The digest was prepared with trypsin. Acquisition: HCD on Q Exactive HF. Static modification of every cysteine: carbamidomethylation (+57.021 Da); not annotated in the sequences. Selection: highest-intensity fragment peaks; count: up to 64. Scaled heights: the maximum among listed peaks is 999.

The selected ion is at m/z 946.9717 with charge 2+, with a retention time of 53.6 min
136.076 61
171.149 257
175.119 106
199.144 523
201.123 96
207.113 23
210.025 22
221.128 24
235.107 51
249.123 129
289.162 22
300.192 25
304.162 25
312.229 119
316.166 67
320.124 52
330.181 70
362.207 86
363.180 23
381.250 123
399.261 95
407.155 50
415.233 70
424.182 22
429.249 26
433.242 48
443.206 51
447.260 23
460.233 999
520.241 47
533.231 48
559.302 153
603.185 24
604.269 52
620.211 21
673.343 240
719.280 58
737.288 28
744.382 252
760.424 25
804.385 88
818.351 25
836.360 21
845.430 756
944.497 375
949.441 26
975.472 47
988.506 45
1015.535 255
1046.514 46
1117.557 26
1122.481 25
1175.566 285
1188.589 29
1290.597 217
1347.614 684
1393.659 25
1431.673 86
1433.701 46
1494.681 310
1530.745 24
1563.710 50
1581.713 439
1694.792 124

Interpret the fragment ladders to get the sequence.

Converting the precursor at m/z 946.9717 (2+) to neutral mass gives 1891.929 Da.

y ladder as read from the C-terminus, with water plus a proton (19.018) as the base:
y1 175.119: +156.101 = R
y3 363.180: +188.061 = maybe G + M, or S + T; order not shown
y4 460.233: +97.053 = P
y5 559.302: +99.069 = V
y6 673.343: +114.041 = N
y7 744.382: +71.039 = A
y8 845.430: +101.048 = T
y9 944.497: +99.067 = V
y10 1015.535: +71.038 = A
y11 1175.566: +160.031 = C(+57.02)
y12 1290.597: +115.031 = D
y13 1347.614: +57.017 = G
y14 1494.681: +147.067 = F
y15 1581.713: +87.032 = S
y16 1694.792: +113.079 = L/I
How far from the last y ion to MH+? 198.14 = maybe V + V

From a start of one proton (1.007), the b ions read from the N-terminal end:
b2 199.144: +198.137 = maybe V + V
b3 312.229: +113.085 = L/I
b4 399.261: +87.032 = S
b? 949.441: +550.180 = a stretch of undetermined residues
b? 1433.701: +484.260 = a stretch of undetermined residues

Together the steps give (198.137 Da)LSFGDCAVTANVP(188.061 Da)R, with each open stretch written as its mass. Leu and Ile weigh the same, so both are written L.

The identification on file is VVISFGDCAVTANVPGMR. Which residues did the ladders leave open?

- VV: calculated 198.137, observed 198.137
- GM: calculated 188.062, observed 188.061
Calculated mass 1891.928 Da; observed 1891.929 Da.

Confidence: secure, 99%
Fragment annotation: 171.15 = a2+, 175.12 = y1+, 199.14 = b2+, 201.12 = internal IS, 207.11 = internal SF-CO, 235.11 = internal SF, 300.19 = internal VIS, 312.23 = b3+, 320.12 = internal FGD, 363.18 = y3+, 381.25 = b4-H2O+, 399.26 = b4+, 407.16 = internal SFGD, 443.21 = y4-NH3+, 447.26 = internal VISF, 460.23 = y4+, 559.30 = y5+, 673.34 = y6+, 744.38 = y7+, 845.43 = y8+, 944.50 = y9+, 949.44 = b9+, 1015.54 = y10+, 1175.57 = y11+, 1290.60 = y12+, 1347.61 = y13+, 1433.70 = b14+, 1494.68 = y14+, 1563.71 = y15-H2O+, 1581.71 = y15+, 1694.79 = y16+